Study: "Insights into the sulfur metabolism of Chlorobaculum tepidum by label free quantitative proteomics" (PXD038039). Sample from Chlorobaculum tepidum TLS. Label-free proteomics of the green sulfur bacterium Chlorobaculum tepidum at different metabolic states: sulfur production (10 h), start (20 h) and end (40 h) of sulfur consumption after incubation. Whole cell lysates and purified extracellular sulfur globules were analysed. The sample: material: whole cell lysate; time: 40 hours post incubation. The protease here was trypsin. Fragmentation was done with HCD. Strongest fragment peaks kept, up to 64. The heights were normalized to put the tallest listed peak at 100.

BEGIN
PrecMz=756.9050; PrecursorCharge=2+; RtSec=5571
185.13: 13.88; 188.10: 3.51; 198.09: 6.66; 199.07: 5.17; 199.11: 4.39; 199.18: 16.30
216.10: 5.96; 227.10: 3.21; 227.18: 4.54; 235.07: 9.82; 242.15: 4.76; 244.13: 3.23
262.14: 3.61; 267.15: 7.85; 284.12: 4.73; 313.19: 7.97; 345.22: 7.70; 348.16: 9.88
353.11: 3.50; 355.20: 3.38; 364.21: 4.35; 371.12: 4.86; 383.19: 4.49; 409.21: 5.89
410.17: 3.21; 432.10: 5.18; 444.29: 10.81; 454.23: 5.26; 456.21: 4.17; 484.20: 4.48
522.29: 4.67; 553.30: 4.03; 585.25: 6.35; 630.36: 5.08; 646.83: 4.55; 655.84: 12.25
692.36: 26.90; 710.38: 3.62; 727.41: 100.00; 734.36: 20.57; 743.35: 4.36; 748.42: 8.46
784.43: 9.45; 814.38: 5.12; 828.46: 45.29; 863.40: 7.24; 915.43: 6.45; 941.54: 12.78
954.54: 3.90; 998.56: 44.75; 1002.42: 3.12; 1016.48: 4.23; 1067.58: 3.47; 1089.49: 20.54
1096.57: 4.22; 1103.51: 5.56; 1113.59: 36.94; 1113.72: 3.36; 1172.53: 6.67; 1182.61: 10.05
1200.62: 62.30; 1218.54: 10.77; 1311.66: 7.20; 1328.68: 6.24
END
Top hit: ALQSN(+0.98)GLTPGEVAVR, probability 99%
Molecular formula: C64H109N19O23 | Monoisotopic mass: 1511.7944 Da | Backbone bonds with an ion: 10 of 14 | Order not fixed by the main ion series: A1-L2, G10-E11, A13-R15
Marked peaks: 185.13 is b2 | 188.10 is internal QS-CO | 198.09 is internal QS-H2O | 199.11 is internal TP | 216.10 is internal QS | 242.15 is internal LQ | 284.12 is internal PGE | 313.19 is b3 | 345.22 is y3 | 364.21 is y7^2+ | 383.19 is b4-NH3 | 444.29 is y4 | 454.23 is internal PGEVA | 553.30 is internal PGEVAV | 630.36 is y6 | 655.84 is y13-H2O^2+ | 710.38 is y7-NH3 | 727.41 is y7 | 828.46 is y8 | 941.54 is y9 | 998.56 is y10 | 1096.57 is y11-NH3 | 1113.59 is y11 | 1182.61 is y12-H2O | 1200.62 is y12 | 1311.66 is y13-NH3 | 1328.68 is y13